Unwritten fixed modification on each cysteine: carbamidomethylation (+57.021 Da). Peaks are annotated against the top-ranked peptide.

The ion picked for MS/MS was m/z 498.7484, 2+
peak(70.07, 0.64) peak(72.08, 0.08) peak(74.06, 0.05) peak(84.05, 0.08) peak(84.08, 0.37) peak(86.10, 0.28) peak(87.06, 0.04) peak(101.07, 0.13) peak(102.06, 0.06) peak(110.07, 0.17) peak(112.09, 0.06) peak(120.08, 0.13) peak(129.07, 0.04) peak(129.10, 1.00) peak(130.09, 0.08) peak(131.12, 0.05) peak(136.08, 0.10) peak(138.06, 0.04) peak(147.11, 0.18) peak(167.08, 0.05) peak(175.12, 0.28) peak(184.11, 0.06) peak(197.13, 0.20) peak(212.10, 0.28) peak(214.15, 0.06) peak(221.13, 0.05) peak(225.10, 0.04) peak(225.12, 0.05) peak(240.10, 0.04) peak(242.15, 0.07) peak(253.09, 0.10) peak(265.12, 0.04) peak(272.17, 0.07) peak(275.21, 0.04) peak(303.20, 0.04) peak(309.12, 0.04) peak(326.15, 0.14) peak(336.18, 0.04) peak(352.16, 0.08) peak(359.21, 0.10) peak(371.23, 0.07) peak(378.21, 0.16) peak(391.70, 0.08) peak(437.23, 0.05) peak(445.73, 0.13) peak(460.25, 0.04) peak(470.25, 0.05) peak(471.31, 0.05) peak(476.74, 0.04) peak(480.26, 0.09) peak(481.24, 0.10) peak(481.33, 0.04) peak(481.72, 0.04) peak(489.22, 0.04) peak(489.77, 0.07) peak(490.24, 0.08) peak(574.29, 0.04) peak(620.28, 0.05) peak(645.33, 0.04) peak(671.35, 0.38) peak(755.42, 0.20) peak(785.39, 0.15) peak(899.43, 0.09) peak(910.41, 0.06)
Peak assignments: 175.12 y1 | 359.21 y3 | 460.25 y4 | 574.29 y5 | 671.35 y6 | 336.18 y6++ | 785.39 y7 | 899.43 y8 | 212.10 b2 | 326.15 b3 | 309.12 b3-NH3 | 620.28 b6-H2O | 184.11 a2 | 70.07 immonium P | 74.06 immonium T | 87.06 immonium N | 112.09 immonium R-NH3
Leading candidate: PNNPNTPSR - very strong, 99%
PTMs: none
Mass error: +3.8 ppm
Explained intensity: 33%
Backbone bonds with an ion: 7 of 8
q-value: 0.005
Protein: Transcription elongation factor SPT5 (SUPT5H, O00267)
Species: Homo sapiens
Measured neutral mass: 995.482 Da
Residues the ladder does not order: P7-S8

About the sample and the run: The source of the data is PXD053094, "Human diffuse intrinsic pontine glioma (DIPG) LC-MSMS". Sample origin: Homo sapiens. Digested with trypsin. The instrument in this experiment was Q Exactive HF; ions were fragmented by HCD.